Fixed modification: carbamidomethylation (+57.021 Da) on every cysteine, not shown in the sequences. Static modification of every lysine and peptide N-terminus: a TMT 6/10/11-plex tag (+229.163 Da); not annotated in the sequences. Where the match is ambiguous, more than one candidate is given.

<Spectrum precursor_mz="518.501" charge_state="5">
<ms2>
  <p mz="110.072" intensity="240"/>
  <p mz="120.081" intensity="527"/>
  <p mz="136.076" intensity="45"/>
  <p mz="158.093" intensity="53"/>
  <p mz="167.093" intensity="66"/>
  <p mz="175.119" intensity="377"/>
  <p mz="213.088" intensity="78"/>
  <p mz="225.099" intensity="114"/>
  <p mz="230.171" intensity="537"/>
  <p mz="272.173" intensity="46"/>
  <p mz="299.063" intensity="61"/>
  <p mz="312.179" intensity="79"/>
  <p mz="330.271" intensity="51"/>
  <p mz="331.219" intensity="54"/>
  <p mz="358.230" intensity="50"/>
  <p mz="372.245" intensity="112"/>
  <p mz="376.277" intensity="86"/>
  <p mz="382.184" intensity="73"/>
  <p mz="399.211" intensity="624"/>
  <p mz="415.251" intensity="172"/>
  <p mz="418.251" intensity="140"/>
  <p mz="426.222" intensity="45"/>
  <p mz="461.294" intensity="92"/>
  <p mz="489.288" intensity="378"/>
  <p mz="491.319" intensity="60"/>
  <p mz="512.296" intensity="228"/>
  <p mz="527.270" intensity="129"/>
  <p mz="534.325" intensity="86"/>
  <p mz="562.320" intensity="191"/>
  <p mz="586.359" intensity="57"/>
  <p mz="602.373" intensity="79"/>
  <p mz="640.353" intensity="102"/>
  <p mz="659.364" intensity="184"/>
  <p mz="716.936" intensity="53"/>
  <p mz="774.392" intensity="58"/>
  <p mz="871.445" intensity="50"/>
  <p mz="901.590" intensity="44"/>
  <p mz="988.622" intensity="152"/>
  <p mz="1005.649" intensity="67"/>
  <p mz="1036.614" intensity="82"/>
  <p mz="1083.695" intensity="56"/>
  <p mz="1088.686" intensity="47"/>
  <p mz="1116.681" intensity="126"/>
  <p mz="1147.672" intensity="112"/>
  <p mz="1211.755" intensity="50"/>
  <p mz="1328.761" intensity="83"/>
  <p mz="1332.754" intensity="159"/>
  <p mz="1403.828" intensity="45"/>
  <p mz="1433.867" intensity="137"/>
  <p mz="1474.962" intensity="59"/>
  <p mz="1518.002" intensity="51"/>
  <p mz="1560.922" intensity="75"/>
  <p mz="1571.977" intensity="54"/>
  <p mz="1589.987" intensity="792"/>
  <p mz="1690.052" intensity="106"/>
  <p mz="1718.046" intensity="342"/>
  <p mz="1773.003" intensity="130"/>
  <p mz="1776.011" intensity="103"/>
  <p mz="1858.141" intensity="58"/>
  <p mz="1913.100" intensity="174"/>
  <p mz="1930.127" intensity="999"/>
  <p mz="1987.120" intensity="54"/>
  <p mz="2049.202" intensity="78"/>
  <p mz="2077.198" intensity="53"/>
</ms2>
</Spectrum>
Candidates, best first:
1) TSALSAKKDQPDFISHR | 0.99
Calculated monoisotopic mass: 2587.4691 Da; Intensity explained: 70%; Backbone bonds with an ion: 13 of 16; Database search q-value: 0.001; Source protein: DmX-like protein 2 (DMXL2, Q8TDJ6); Protein positions: 1914-1930; Species: Homo sapiens
Annotation: {"1930.13": "b12", "1589.99": "b9", "399.21": "y3", "230.17": "cleaved tag", "120.08": "Imm-F", "489.29": "b3", "175.12": "y1", "1718.05": "b10", "110.07": "Imm-H", "512.30": "y4", "659.36": "y5", "1913.10": "b12-NH3", "418.25": "b2", "225.10": "int. SH", "1690.05": "a10", "461.29": "a3", "312.18": "y2", "602.37": "b4", "2049.20": "a13", "213.09": "int. PD", "382.18": "y3-NH3", "1474.96": "b8", "774.39": "y6", "1571.98": "b9-H2O", "1987.12": "y13", "331.22": "b1", "158.09": "y1-NH3", "2077.20": "b13", "871.45": "y7", "901.59": "int. AKKD"}

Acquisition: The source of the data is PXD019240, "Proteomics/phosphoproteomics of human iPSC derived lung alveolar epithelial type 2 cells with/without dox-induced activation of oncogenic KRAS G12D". Sampled organism(s): Homo sapiens. Conditions of this sample: strain: iPSC line with NKX2-1 GFP and SFTPC tdTomato reporters; material: iPSC-derived alveolar epithelial type 2 cells; genotype: doxycycline-inducible KRAS G12D in AAVS1; extract: whole proteome; tmt mix: doxycycline vs vehicle. Digestion protease: trypsin. The experiment used Q Exactive HF-X as its mass spectrometer. The peak lists were processed by MaxQuant, which moves fragments of known charge to their 1+ m/z.